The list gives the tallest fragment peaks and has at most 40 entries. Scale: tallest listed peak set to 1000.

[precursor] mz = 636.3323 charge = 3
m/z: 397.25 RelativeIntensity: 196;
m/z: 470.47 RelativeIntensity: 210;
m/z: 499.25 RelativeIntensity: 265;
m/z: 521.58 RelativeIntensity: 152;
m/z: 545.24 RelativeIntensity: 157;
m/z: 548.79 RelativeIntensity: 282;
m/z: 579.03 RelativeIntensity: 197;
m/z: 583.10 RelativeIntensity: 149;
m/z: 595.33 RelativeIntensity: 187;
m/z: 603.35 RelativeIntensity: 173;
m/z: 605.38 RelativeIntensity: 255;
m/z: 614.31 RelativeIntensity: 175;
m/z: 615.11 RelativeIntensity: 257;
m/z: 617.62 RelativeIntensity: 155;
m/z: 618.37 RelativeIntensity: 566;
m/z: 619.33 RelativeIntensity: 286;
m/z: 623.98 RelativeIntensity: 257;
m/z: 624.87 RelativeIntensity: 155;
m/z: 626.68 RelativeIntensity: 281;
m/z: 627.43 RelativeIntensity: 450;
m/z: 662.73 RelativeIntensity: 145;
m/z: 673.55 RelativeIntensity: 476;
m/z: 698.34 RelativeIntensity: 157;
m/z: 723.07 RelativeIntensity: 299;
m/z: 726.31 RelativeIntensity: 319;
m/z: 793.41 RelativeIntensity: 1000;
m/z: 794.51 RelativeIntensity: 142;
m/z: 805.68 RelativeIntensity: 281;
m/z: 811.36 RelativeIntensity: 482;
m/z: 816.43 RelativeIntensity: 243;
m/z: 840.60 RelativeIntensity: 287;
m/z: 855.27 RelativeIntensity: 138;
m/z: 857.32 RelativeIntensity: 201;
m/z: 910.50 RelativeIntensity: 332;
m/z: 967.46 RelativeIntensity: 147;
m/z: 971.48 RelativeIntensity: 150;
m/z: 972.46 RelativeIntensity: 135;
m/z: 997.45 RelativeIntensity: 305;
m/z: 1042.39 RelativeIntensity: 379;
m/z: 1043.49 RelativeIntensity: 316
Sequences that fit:
  VQELLDIVGM[Oxidation]PSDAIYK (very high, 99%)
Theoretical neutral mass: 1905.9758 Da
Precursor mass error: -0.4 ppm
Matched intensity: 35%
Bonds covered: 7 of 16
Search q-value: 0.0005
Measured neutral mass: 1905.975 Da
Peaks accounted for:
y7	793.41
y9	997.45
y9++	499.25
y11++	605.38
y12++	662.73
y15++	840.60
b6	698.34
b7	811.36
b8	910.50
b9	967.46
y10++ or b10-H2O++	548.79
y7 isotope	794.51

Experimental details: Enzymatic digestion was performed using trypsin. Note that the data were acquired on LTQ Orbitrap Velos with CID fragmentation. The fragment scans are low resolution (about ±0.5 m/z).